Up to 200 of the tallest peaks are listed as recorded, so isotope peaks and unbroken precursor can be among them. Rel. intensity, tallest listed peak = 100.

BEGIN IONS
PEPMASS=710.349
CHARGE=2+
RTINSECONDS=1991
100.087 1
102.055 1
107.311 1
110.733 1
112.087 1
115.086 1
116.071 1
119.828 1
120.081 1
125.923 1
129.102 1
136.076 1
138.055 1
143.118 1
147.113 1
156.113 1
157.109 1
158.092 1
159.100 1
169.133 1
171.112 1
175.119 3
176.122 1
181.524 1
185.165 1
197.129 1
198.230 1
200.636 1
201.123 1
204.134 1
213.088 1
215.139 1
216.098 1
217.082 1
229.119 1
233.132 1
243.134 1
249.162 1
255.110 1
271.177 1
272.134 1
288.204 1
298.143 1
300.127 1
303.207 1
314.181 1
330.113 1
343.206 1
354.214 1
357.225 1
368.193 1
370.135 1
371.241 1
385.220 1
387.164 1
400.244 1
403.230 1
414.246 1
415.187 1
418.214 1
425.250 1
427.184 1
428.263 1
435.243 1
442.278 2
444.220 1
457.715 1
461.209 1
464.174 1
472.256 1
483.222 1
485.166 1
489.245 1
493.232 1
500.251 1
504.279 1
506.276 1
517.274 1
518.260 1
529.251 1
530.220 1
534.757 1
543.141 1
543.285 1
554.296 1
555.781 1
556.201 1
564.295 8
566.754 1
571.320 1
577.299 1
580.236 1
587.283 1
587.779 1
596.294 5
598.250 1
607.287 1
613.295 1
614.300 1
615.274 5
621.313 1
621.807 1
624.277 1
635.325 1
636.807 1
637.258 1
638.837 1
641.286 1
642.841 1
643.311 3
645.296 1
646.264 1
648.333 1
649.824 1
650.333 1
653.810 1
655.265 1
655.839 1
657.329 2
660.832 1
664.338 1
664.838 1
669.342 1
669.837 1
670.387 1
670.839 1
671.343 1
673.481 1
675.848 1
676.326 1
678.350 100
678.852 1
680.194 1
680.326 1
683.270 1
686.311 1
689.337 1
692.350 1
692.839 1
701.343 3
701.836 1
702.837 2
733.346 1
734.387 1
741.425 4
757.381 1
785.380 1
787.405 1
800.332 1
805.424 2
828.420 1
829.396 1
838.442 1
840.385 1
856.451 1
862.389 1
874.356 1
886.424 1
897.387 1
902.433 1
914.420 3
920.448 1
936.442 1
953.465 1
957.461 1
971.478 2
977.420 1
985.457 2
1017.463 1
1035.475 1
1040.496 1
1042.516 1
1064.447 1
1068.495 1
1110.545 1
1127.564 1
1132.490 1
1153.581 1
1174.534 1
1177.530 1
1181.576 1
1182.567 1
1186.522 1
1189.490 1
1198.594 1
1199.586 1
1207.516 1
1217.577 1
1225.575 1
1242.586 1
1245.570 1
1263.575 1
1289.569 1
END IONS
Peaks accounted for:
175.119: y1
288.204: y2
435.243: y3
506.276: y4
734.387: y6
805.424: y7
920.448: y8
1035.475: y9
596.294: y10 2+
653.810: y11 2+
229.119: b2
385.220: b3
500.251: b4
615.274: b5
686.311: b6
785.380: b7
914.420: b8
457.715: b8 2+
985.457: b9
493.232: b9 2+
1132.490: b10
566.754: b10 2+
1245.570: b11
157.109: y1-H2O
158.092: y1-NH3
271.177: y2-NH3
371.241: y3-CH4SO
418.214: y3-NH3
442.278: y4-CH4SO
489.245: y4-NH3
571.320: y5-CH4SO
670.387: y6-CH4SO
741.425: y7-CH4SO
856.451: y8-CH4SO
902.433: y8-H2O
971.478: y9-CH4SO
1017.463: y9-H2O
564.295: y10-CH4SO 2+
587.283: y10-H2O 2+
1289.569: y11-NH3
621.807: y11-CH4SO 2+
645.296: y11-NH3 2+
368.193: b3-NH3
483.222: b4-NH3
598.250: b5-NH3
897.387: b8-NH3
1068.495: b10-CH4SO
1181.576: b11-CH4SO
201.123: a2
357.225: a3
757.381: a7
886.424: a8
957.461: a9
1217.577: a11
678.350: parent-CH4SO 2+
701.343: parent-H2O 2+
701.836: parent-NH3 2+
102.055: immonium E
112.087: immonium R-NH3
176.122: y1 13C
678.852: parent-CH4SO 2+ 13C
Best candidate: IDRDDAVEAM(+15.99)LR 99%
Formula: C57H98N18O22S
Monoisotopic mass: 1418.6824 Da
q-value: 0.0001
Protein's organism: Pisum sativum
Order not fixed by the main ion series: none

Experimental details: Sample from Lathyrus oleraceus. Conditions of this sample: material: chloroplast membrane fraction; extract: sucrose gradient membrane fraction, in-gel tryptic digest. The peptides result from digestion with trypsin. What were the spectra measured on? Orbitrap Eclipse.